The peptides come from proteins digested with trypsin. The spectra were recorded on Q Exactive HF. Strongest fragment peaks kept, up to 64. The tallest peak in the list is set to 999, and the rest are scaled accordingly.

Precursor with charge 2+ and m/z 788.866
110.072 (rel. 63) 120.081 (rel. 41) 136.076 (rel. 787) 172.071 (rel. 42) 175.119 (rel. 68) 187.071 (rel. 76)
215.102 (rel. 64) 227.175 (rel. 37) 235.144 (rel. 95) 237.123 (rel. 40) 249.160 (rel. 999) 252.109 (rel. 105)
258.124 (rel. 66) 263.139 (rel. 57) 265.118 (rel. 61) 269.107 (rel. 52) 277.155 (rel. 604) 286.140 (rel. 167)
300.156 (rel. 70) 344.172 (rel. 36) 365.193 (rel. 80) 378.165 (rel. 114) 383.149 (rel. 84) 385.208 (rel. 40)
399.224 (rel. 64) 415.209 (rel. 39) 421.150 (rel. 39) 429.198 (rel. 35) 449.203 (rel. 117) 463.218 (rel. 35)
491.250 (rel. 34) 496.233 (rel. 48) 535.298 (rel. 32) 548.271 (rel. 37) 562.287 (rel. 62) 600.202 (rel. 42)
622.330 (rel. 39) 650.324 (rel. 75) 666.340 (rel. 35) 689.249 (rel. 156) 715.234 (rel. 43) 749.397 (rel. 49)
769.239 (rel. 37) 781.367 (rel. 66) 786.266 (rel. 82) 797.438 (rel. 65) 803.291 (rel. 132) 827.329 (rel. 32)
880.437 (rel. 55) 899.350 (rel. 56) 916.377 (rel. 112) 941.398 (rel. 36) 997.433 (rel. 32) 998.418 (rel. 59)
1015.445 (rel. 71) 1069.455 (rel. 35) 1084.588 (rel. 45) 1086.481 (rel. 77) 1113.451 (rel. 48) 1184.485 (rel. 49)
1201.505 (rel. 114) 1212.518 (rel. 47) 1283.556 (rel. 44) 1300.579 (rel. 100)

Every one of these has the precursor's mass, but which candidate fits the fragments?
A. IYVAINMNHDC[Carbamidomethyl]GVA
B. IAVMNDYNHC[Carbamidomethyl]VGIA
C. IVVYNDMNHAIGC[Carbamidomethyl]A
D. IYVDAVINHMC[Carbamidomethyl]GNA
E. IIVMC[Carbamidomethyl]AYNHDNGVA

It is D, IYVDAVINHMC[Carbamidomethyl]GNA. Matches (b and y ions) = 3 for A, 0 for B, 0 for C, 11 for D and 1 for E.

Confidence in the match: 99%
Fragment matches: y4 (421.15), y6 (689.25), y7 (803.29), y8 (916.38), y9 (1015.45), y10 (1086.48), y11 (1201.51), y12 (1300.58), b2 (277.16), b4 (491.25), b5 (562.29), y2-NH3 (187.07), y7-NH3 (786.27), y8-NH3 (899.35), y9-NH3 (998.42), y10-NH3 (1069.46), y11-NH3 (1184.49), y12-NH3 (1283.56), a2 (249.16), int. GN (172.07), int. VD (215.10), int. YV-CO (235.14), int. NH (252.11), int. YV (263.14), int. HM (269.11), int. VDA (286.14), int. INH (365.19), int. YVD (378.17), int. NHM (383.15), int. VDAV (385.21), int. DAVI (399.22), int. YVDA (449.20), int. INHM (496.23), H immonium (110.07), Y immonium (136.08)